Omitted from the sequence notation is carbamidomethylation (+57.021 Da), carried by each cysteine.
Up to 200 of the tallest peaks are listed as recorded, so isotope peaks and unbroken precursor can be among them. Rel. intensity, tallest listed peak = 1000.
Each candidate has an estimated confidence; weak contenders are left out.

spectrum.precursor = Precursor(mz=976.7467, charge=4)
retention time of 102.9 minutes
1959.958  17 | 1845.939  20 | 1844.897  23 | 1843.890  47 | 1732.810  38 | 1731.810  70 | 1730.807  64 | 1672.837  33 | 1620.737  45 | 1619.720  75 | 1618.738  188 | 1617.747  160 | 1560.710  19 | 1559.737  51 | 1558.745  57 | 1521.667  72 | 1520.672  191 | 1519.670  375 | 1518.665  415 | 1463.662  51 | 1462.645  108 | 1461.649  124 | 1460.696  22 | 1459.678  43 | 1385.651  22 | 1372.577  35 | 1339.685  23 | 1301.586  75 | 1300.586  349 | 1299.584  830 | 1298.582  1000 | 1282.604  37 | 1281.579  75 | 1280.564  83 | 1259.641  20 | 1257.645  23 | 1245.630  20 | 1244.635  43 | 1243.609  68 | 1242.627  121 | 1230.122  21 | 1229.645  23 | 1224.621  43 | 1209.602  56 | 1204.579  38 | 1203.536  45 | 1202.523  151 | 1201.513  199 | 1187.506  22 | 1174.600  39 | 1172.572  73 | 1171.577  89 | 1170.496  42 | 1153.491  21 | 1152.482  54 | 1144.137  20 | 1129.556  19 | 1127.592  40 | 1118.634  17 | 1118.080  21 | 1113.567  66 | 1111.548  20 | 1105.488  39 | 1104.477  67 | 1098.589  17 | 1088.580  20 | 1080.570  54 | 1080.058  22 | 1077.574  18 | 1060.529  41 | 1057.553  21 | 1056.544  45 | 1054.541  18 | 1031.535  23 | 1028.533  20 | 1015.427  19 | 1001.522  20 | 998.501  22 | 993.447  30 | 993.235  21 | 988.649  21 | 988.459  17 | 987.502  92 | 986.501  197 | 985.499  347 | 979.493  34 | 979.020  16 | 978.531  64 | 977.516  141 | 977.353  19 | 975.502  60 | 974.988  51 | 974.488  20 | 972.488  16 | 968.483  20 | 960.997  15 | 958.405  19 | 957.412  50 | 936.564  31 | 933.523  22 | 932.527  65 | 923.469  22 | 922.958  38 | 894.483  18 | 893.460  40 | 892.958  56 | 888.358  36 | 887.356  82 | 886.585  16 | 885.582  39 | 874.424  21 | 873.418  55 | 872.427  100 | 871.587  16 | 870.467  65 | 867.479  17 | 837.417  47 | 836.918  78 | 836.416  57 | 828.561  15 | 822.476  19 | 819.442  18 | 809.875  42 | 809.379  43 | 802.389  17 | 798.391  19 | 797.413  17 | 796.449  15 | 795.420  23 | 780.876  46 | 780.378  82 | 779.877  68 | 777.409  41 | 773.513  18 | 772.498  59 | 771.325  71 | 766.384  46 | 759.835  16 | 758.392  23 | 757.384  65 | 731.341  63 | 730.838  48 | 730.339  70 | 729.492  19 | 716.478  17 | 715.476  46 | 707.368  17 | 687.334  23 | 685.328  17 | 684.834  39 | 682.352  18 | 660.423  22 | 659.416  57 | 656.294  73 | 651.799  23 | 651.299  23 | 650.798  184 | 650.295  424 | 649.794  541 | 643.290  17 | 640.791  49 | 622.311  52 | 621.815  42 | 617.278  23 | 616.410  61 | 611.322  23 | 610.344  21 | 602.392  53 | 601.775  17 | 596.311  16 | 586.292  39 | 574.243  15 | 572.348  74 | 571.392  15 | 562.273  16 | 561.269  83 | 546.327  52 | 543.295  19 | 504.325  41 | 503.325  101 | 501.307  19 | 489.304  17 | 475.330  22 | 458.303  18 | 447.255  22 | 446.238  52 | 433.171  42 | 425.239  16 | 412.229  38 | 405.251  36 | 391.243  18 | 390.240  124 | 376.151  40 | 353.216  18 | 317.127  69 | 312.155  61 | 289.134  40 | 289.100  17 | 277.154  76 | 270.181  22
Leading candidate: DPYGKPVDIWACGVILYILLVGYPPFWDEDQHK
Conf.: secure, 99%
Modifications: only the fixed ones | Molecular formula: C187H267N41O49S | Calculated mass: 3902.9382 Da | Backbone bonds with an ion: 25 of 32 | Protein: Calcium/calmodulin-dependent protein kinase type II subunit gamma (CAMK2G, Q13555) | Residues whose order the peaks leave open: D1-Y3, P6-V7, C12-G13, E29-D30, Q31-K33
Annotation: 270.181 int GVI, 277.154 int LY, 289.100 int ACG, 312.155 int PVD, 317.127 int CGV, 376.151 b3, 390.240 int ILY, 391.243 int ILY 13C, 412.229 y3, 425.239 int PVDI, 433.171 b4, 446.238 int PYGK, 489.304 int VILY, 503.325 int ILYI, 504.325 int ILYI 13C, 543.295 int PYGKP, 561.269 b5, 562.273 b5 13C, 586.292 b10^2, 611.322 int PVDIW, 621.815 b11^2, 622.311 b11^2 13C, 640.791 y10-18^2, 643.290 int PPFWD, 649.794 y10^2, 650.295 y10^2 13C, 650.798 y10^2 13C2, 651.299 y10^2 13C3, 656.294 y5, 682.352 int PVDIWA, 707.368 y17^3, 730.339 b13^2, 730.838 b13^2 13C, 731.341 b13^2 13C2, 757.384 b7, 758.392 b7 13C, 759.835 y12^2, 771.325 y6, 779.877 b14^2, 780.378 b14^2 13C, 780.876 b14^2 13C2, 809.379 y13^2, 809.875 y13^2 13C, 836.416 b15^2, 836.918 b15^2 13C, 837.417 b15^2 13C2, 872.427 b8, 892.958 b16^2, 893.460 b16^2 13C, 957.412 y7, 968.483 b9-17, 972.488 prec-17^4, 974.488 b17^2, 985.499 b9, 986.501 b9 13C, 987.502 b9 13C2, 1060.529 y17^2, 1104.477 y8, 1105.488 y8 13C, 1144.137 b20^2, 1171.577 b10, 1172.572 b10 13C, 1201.513 y9, 1202.523 y9 13C, 1203.536 y9 13C2, 1224.621 b11-18, 1242.627 b11, 1280.564 y10-18, 1281.579 y10-18 13C, 1298.582 y10, 1299.584 y10 13C, 1300.586 y10 13C2, 1301.586 y10 13C3, 1459.678 b13, 1461.649 y11, 1462.645 y11 13C, 1518.665 y12, 1519.670 y12 13C, 1520.672 y12 13C2, 1521.667 y12 13C3, 1558.745 b14, 1559.737 b14 13C, 1617.747 y13, 1618.738 y13 13C, 1730.807 y14, 1731.810 y14 13C, 1732.810 y14 13C2, 1843.890 y15, 1844.897 y15 13C

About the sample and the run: The sample is from Homo sapiens. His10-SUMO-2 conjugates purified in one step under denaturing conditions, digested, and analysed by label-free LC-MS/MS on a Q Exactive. Sample details: strain: U2OS; treatment: hydroxyurea; time: 2 h; extract: His10-SUMO-2 conjugate purification (denaturing). The proteins were cleaved with trypsin. Precursors were fragmented using HCD.